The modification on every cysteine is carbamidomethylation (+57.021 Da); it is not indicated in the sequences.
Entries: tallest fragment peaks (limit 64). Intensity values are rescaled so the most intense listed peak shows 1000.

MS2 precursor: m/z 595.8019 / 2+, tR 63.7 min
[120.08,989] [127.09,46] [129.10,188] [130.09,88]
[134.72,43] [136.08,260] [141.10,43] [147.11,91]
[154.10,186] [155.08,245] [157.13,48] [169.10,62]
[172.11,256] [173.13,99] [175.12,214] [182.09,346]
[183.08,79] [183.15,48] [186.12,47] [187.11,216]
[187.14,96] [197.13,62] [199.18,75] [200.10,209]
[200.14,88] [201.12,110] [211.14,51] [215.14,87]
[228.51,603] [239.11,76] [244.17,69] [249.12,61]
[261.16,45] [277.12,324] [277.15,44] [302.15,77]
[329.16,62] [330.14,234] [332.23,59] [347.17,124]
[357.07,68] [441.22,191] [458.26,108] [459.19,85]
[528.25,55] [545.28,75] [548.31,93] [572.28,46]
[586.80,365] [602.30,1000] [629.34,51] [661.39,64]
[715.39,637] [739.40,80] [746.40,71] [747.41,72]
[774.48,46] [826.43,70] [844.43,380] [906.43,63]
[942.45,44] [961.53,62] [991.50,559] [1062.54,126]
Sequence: QAFQ(+0.98)IGSPWR
Probability correct: 0.99
Other candidates: none in contention
Modifications: deamidation on Q4
Elemental formula: C55H79N15O15
Bonds covered: 7 of 9
Protein: Aldehyde dehydrogenase 1A1 (ALDH1A1, P00352)
Residues the ladder does not order: S7-W9
Annotation:
mz,ion
120.08,imm. F
172.11,a2
175.12,y1
182.09,b2-H2O
183.08,b2-NH3
200.10,b2
249.12,FQ(+0.98)-CO internal
277.12,FQ(+0.98) internal
329.16,b3-H2O
330.14,b3-NH3
347.17,b3
441.22,y3-NH3
459.19,b4-NH3
528.25,y4-NH3
545.28,y4
586.80,parent-H2O^2
602.30,y5
715.39,y6
844.43,y7
991.50,y8
1062.54,y9

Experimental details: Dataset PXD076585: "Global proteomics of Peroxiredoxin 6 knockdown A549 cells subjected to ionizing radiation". Source species: Homo sapiens. Experimental condition: strain: A549; material: cells. Protein cleavage by trypsin. Acquired on Orbitrap Exploris 480 with HCD.